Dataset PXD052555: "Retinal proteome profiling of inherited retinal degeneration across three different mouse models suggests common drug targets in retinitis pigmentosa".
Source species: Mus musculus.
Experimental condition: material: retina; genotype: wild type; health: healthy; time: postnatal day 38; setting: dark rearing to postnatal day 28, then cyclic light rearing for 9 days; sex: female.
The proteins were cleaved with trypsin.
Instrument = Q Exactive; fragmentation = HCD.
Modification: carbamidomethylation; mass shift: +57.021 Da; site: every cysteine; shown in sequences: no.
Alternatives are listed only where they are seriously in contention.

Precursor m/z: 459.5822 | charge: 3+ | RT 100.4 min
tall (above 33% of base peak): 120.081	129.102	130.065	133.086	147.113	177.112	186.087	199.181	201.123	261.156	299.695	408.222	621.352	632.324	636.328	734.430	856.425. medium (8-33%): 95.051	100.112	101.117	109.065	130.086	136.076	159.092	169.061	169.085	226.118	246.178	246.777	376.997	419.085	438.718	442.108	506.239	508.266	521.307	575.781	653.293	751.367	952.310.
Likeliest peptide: LIRGWDDLFNK - 0.99
Molecular formula: C64H97N17O17; Theoretical neutral mass: 1375.7248 Da; Precursor mass error: -0.0 ppm; Matched intensity: 48%; Backbone bonds with an ion: 8 of 10; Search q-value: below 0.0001; Source protein: Cytoplasmic dynein 1 heavy chain 1 (Dync1h1, Q9JHU4); Protein's organism: Mus musculus; Precursor neutral mass: 1375.725 Da
Fragment ions:
m/z 199.181: a2
m/z 129.102: y1-H2O
m/z 120.081: imm. F
m/z 261.156: y2
m/z 408.222: y3
m/z 856.425: b7
m/z 632.324: y10++
m/z 147.113: y1
m/z 636.328: y5
m/z 521.307: y4
m/z 130.086: y1-NH3
m/z 751.367: y6
m/z 575.781: y9++
m/z 159.092: imm. W